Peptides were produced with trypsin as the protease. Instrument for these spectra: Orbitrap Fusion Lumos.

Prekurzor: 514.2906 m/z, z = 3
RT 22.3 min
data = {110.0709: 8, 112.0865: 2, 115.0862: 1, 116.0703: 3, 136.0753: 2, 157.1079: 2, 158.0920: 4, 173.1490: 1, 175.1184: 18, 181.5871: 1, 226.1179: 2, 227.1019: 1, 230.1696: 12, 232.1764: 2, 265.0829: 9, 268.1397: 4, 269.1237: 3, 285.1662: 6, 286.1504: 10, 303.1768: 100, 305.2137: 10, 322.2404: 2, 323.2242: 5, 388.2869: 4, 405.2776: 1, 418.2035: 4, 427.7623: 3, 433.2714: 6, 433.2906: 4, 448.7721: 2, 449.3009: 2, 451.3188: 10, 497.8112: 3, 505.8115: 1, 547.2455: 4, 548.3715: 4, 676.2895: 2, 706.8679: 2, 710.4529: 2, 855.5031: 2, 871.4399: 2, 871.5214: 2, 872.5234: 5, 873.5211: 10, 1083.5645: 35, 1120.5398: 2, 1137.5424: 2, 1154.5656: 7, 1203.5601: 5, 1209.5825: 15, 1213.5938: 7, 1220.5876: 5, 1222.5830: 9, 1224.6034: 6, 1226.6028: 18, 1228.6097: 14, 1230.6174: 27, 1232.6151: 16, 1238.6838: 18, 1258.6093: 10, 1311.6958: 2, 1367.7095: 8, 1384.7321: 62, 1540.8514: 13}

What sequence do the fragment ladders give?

The 3+ precursor ion, m/z 514.2906, has neutral mass 1539.850 Da.

y series from the C-terminal end, starting value H2O + H+ (19.018):
y1 175.1184: +156.1006 = R
y2 303.1768: +128.0584 = Q
y3 418.2035: +115.0267 = D
y4 547.2455: +129.0420 = E
y5 676.2895: +129.0440 = E
Gap from the last y ion to MH+: 864.57 = a gap (could be K(+304.21) + Q, after taking off the terminal +304.21, in either order)

b-ion series, N-terminus onward, starting at 1.007 (a proton):
b1 433.2714: +432.2641 = Q with the terminal +304.21
b? 1238.6838: +805.4124 = residues not identified by this step
From the last b ion to the whole peptide (MH+, less water): 284.16 = a gap (could be Q + R, in either order)

Between the cleavages of b 433.2714 and y 676.2895, by the precursor mass: 432.30 = K(+304.21)

Peptide: [TMTpro]-QK[TMTpro]EEDQR | calculated mass: 1539.850 Da.

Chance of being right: 0.99
Explained peaks:
y1	175.12
y2	303.18
y3	418.20
y4	547.25
y5	676.29
b1	433.27
b2++	433.29
b3++	497.81
b5	1238.68
y1-H2O	157.11
y1-NH3	158.09
y2-H2O	285.17
y2-NH3	286.15
a1	405.28
prec	1540.85
imm R-NH3	112.09
whole tag	305.21